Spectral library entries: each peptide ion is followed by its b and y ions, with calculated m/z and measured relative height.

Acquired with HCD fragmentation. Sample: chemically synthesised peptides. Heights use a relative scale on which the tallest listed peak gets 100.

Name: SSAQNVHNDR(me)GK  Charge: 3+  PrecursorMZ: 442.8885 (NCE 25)
(953.491,3) (y8)
(740.380,8) (y6)
(620.313,39) (y11^2+)
(603.321,5) (y5)
(576.797,100) (y10^2+)
(541.279,21) (y9^2+)
(477.249,11) (y8^2+)
(420.228,3) (y7^2+)
(370.694,6) (y6^2+)
(175.071,16) (b2)

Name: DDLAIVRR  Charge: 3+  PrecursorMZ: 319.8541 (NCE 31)
(614.410,2) (y5)
(430.288,8) (y3)
(415.182,4) (b4)
(344.145,4) (b3)
(331.220,3) (y2)
(307.708,100) (y5^2+)
(272.190,2) (y4^2+)
(231.061,15) (b2)
(215.648,2) (y3^2+)
(175.119,45) (y1)

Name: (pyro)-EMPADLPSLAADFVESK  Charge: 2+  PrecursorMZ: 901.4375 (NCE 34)
(1391.705,3) (y13)
(1276.678,4) (y12)
(1163.594,100) (y11)
(1066.542,9) (y10)
(979.509,8) (y9)
(866.425,18) (y8)
(795.388,14) (y7)
(724.351,12) (y6)
(639.281,6) (b6)
(609.324,18) (y5)
(582.301,4) (y11^2+)
(526.197,40) (b5)
(462.256,9) (y4)
(411.170,8) (b4)
(363.187,8) (y3)
(340.133,12) (b3)
(243.080,2) (b2)
(234.145,13) (y2)
(147.113,5) (y1)

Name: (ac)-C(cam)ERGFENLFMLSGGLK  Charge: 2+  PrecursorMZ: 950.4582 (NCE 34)
(1753.804,5) (b15)
(1640.720,12) (b14)
(1526.677,7) (b12)
(1439.645,15) (b11)
(1355.703,2) (y12)
(1326.561,43) (b10)
(1208.634,3) (y11)
(1195.520,47) (b9)
(1079.592,7) (y10)
(1048.452,55) (b8)
(965.549,6) (y9)
(935.368,48) (b7)
(852.465,18) (y8)
(849.438,2) (y15^2+)
(821.325,23) (b6)
(820.863,2) (b14^2+)
(784.916,6) (y14^2+)
(763.842,1) (b12^2+)
(720.326,3) (b11^2+)
(705.396,31) (y7)
(692.282,6) (b5)
(678.355,1) (y12^2+)
(663.784,6) (b10^2+)
(598.264,24) (b9^2+)
(574.356,44) (y6)
(545.214,4) (b4)
(524.729,37) (b8^2+)
(488.192,17) (b3)
(461.272,100) (y5)
(374.240,70) (y4)
(332.091,2) (b2)
(317.218,36) (y3)
(260.197,33) (y2)
(147.113,72) (y1)

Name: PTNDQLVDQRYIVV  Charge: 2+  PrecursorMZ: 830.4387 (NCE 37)
(1562.817,7) (y13)
(1461.770,7) (y12)
(1347.727,10) (y11)
(1232.700,15) (y10)
(1104.641,23) (y9)
(991.557,31) (y8)
(892.489,33) (y7)
(777.462,100) (y6)
(649.403,6) (y5)
(584.291,15) (b10^2+)
(556.236,18) (b5)
(428.178,37) (b4)
(313.151,19) (b3)
(217.155,11) (y2)
(199.108,28) (b2)
(118.086,5) (y1)